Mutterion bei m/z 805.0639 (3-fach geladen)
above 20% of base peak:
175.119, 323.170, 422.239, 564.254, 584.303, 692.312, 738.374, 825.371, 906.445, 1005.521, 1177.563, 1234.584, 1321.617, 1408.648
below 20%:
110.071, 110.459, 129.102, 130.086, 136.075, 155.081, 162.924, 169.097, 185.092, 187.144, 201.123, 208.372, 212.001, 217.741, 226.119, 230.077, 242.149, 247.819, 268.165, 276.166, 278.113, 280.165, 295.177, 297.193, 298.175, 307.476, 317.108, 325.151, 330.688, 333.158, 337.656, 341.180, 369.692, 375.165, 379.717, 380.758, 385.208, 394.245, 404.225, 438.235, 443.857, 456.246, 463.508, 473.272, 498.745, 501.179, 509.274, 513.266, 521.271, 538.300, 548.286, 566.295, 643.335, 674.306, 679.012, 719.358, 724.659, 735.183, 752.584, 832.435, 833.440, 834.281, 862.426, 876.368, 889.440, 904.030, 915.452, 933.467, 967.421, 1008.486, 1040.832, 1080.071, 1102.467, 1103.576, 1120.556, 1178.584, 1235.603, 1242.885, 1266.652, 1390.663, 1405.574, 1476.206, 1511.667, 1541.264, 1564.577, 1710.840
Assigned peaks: 175.119 = y1 +R, 276.166 = y2 +T, 404.225 = y3 +Q, 564.254 = y4 +C[Carbamidomethyl], 692.312 = y5 +Q, 906.445 = y7 +TL, 1177.563 = y10 +GDV, 1234.584 = y11 +G, 1321.617 = y12 +S, 915.452 = y18++, 185.092 = b2 +PS, 298.175 = b3 +L, 385.208 = b4 +S, 456.246 = b5 +A, 584.303 = b6 +Q, 738.374 = b8 +PG, 674.306 = y5-H2O, 337.656 = y5-H2O++, 280.165 = b3-H2O, 438.235 = b5-H2O, 566.295 = b6-H2O, 889.440 = b10-NH3, 1390.663 = b16-H2O, 155.081 = internal PG, 169.097 = internal PA, 201.123 = internal SL, 226.119 = internal QP, 230.077 = internal GGD, 242.149 = internal LQ, 268.165 = internal PAV, 317.108 = internal SGGD, 323.170 = internal PGPA, 422.239 = internal PGPAV, 509.274 = internal PGPAVS
Likeliest peptide: PSLSAQPGPAVSSGGDVTLQC[Carbamidomethyl]QTR, probability 99%
Molecular formula: C99H165N31O37S; Error: -0.2 ppm; Matched intensity: 53%; Protein's organism: Homo sapiens; Precursor neutral mass: 2412.170 Da

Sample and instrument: Biological source: Homo sapiens. Experimental condition: clinical group: histologically normal; time: adult; material: platelets; extract: SDS-PAGE gel protein fractionation; method: gel fractionation, LTQ Orbitrap Elite; fraction: 09. Protease for the digest: trypsin. Fragmentation was done with HCD.